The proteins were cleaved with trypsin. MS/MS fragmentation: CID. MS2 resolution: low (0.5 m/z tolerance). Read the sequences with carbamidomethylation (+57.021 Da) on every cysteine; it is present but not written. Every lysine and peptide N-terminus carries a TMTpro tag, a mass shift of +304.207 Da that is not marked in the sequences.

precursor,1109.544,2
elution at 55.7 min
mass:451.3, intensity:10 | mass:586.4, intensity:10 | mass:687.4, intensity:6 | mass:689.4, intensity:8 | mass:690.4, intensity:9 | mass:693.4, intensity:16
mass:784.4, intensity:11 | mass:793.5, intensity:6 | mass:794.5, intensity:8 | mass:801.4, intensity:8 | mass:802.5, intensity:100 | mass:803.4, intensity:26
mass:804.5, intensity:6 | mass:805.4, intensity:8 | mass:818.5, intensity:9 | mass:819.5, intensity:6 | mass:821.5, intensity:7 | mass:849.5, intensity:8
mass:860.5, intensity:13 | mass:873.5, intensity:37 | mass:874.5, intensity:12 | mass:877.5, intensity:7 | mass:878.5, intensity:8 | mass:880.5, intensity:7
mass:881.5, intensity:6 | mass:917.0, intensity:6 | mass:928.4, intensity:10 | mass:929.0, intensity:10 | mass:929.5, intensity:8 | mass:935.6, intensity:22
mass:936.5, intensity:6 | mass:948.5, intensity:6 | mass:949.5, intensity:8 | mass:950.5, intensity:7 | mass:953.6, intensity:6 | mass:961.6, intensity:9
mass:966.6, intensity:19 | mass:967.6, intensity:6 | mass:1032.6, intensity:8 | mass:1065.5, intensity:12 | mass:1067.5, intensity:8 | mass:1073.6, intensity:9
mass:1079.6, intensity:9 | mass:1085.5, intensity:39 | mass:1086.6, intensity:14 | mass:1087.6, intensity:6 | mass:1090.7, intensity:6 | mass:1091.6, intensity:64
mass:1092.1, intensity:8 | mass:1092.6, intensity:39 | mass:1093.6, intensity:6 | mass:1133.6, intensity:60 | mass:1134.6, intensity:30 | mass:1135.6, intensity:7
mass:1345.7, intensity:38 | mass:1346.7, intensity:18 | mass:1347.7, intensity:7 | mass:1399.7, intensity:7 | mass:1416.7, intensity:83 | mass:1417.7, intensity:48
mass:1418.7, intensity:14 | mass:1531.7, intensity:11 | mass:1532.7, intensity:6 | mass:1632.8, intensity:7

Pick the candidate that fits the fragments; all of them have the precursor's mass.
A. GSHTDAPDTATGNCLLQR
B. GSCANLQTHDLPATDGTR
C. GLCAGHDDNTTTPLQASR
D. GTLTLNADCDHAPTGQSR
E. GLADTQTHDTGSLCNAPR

A, peptide GSHTDAPDTATGNCLLQR.

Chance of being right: 0.99
Peaks accounted for:
b5: 802.5
y13: 1416.7
y10: 1133.6
y13+i: 1417.7
b8: 1085.5
y12: 1345.7
b6: 873.5
y10+i: 1134.6
y6: 803.4
y12+i: 1346.7
b8+i: 1086.6
y7: 860.5
b6+i: 874.5
y14: 1531.7
b5-H2O: 784.4
y17(2+): 929.0
b3: 586.4
y8: 961.6
b8-H2O: 1067.5
y5: 689.4
y9: 1032.6
y15: 1632.8
y13-NH3: 1399.7
b4: 687.4
b7-NH3: 953.6
y6+i: 804.5
y14+i: 1532.7